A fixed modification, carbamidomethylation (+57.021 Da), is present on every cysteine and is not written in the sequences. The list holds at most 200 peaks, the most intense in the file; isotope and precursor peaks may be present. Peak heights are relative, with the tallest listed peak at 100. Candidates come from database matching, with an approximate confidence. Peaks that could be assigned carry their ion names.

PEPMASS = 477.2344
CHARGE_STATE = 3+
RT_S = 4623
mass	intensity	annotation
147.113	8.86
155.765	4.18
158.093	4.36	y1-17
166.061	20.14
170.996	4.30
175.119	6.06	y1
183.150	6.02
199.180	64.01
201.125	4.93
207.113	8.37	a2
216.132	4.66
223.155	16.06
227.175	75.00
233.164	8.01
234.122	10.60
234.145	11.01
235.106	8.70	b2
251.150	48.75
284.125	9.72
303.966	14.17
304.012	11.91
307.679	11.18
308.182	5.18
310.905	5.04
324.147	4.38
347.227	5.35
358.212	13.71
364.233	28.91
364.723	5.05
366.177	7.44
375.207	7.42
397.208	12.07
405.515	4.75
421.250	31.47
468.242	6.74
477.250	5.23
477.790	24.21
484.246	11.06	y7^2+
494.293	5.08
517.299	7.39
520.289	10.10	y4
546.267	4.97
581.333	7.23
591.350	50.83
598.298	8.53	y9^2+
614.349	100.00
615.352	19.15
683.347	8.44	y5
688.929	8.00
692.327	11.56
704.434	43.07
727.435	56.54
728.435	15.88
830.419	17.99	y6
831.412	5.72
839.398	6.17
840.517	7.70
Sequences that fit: {"AYDIHFYPTFR": 0.90}
Intensity explained: 9% | Protein match: Sulfhydryl oxidase (QSOX2, E1BBS6) | Residues: 256-266 | Species: Bos taurus | Measured neutral mass: 1428.681 Da

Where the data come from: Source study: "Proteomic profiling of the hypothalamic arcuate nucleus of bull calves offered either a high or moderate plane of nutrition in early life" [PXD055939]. The sample is from Bos taurus. Conditions of this sample: material: hypothalamic arcuate nucleus. The proteins underwent trypsin digestion. Spectra were acquired by HCD fragmentation; the instrument was Q Exactive HF.